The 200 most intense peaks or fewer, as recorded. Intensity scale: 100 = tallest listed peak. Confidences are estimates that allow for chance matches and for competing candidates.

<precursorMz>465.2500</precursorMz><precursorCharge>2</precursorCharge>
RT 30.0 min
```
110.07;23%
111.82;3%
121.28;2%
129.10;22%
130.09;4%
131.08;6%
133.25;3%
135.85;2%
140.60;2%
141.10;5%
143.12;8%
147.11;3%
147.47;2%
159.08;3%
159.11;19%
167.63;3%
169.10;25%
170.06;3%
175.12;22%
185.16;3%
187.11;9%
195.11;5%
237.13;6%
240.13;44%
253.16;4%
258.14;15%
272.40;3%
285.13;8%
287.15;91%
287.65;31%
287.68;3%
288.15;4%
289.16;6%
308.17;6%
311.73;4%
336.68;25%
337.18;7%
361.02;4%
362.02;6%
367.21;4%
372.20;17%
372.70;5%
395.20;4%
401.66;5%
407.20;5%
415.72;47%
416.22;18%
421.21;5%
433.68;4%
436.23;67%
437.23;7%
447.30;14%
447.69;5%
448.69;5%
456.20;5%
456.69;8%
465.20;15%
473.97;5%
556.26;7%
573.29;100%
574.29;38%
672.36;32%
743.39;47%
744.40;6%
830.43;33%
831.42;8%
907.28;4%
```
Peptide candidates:
- VSAVHFNR, secure, 99%
Chemical formula: C41H64N14O11
Monoisotopic mass: 928.4879 Da
Precursor mass error: -2.6 ppm
Backbone bonds with an ion: 7 of 7
Source protein: WD repeat-containing protein 5 (WDR5, P61964)
Protein's organism: Homo sapiens
Observed mass: 928.485 Da
Marked peaks: 573.29 y4 | 287.15 y4²⁺ | 436.23 y3 | 415.72 y7²⁺ | 743.39 y6 | 240.13 b3-H2O | 574.29 y4+i | 830.43 y7 | 672.36 y5 | 287.65 y4²⁺+i | 336.68 y5²⁺ | 169.10 b2-H2O | 110.07 imm H | 175.12 y1 | 159.11 a2 | 416.22 y7²⁺+i | 372.20 y6²⁺ | 258.14 b3 | 187.11 b2 | 285.13 int. HF | 337.18 y5²⁺+i | 556.26 y4-NH3 | 437.23 y3+i | 237.13 int. VH | 289.16 y2 | 131.08 int. SA-CO | 372.70 y6²⁺+i | 407.20 y7-NH3²⁺ | 395.20 int. SAVH | 288.15 y4²⁺+2i | 159.08 int. SA

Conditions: Sample origin: Homo sapiens. Fragmentation mode: HCD.